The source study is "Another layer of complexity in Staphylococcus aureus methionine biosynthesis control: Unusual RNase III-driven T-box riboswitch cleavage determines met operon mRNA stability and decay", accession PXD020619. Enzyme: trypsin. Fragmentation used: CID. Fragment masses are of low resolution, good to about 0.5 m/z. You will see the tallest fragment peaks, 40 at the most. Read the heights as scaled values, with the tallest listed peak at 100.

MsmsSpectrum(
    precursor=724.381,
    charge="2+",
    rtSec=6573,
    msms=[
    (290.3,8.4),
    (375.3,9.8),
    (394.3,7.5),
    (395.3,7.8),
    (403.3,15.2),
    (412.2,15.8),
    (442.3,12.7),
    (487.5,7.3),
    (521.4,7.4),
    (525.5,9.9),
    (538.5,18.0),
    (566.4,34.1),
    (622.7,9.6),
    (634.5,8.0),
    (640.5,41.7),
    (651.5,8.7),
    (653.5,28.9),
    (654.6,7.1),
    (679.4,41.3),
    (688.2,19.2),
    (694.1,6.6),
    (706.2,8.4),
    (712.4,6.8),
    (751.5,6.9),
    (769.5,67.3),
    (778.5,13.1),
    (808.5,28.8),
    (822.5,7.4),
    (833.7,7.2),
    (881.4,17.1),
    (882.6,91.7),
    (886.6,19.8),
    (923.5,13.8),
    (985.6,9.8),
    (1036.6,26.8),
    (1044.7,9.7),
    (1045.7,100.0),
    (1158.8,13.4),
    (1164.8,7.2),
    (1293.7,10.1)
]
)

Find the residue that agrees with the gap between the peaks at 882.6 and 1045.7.
The gap is 163.1, which matches tyrosine (Y), residue mass 163.1.

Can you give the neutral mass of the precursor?
That works out to 1446.747 Da: (m/z − 1.00728) × 2.

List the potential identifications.
AAFLYLEDIQEK(+8) (firm)

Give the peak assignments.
{"b3": 290.3, "a4": 375.3, "y3-H2O": 394.3, "y3-NH3": 395.3, "b4": 403.3, "y3": 412.2, "y4": 525.5, "a5": 538.5, "b5": 566.4, "y5": 640.5, "a6": 651.5, "y10^2": 653.5, "b6": 679.4, "y6-H2O": 751.5, "y6": 769.5, "b7": 808.5, "y7": 882.6, "b8": 923.5, "b9": 1036.6, "y8": 1045.7, "y9": 1158.8, "b10": 1164.8, "b11": 1293.7}

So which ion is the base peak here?
Assignment for m/z 1045.7: y8, i.e. the last 8 residues (YLEDIQEK), charge 1+.

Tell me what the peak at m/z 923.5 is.
mz=923.5; ion=b8; description=the first 8 residues (AAFLYLED), charge 1+